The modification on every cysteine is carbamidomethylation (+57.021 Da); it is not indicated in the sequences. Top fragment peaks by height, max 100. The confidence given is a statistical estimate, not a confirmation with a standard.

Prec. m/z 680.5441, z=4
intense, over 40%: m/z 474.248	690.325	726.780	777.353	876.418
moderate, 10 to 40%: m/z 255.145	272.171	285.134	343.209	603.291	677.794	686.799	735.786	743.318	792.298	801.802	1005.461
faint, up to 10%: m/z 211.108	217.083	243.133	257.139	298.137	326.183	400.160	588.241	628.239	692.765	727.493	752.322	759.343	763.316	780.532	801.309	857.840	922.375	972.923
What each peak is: 217.083 internal SE, 243.133 internal IE, 255.145 y2-NH3, 257.139 a2, 272.171 y2, 285.134 b2, 326.183 y3-NH3, 343.209 y3, 400.160 b3, 474.248 y4, 588.241 b5, 603.291 y5, 628.239 b11++, 686.799 b14-H3PO4++, 690.325 y6, 726.780 b14-H2O++, 735.786 b14++, 752.322 b15-H3PO4++, 759.343 y7-H2O, 777.353 y7, 792.298 b15-H2O++, 801.309 b15++, 801.802 b15++ M+1, 857.840 b16++, 876.418 y8, 922.375 b17++, 1005.461 y9
Call: HFDSTGRSS[Phospho]AEGASMIEVSSEMAPR
Match confidence: 45%
Other possibilities: HFDSTGRS[Phospho]SAEGASMIEVSSEMAPR (35%); HFDS[Phospho]TGRSSAEGASMIEVSSEMAPR (10%)
The fragments leave the site open.
Observed mass: 2718.147 Da

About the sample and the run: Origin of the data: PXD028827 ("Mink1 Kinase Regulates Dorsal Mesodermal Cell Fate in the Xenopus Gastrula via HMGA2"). Taxon: Xenopus tropicalis. The sample: material: whole embryo lysate, soluble fraction; genotype: wild type; treatment: uninjected control; time: stage 12. The experiment used LTQ Orbitrap Elite as its mass spectrometer.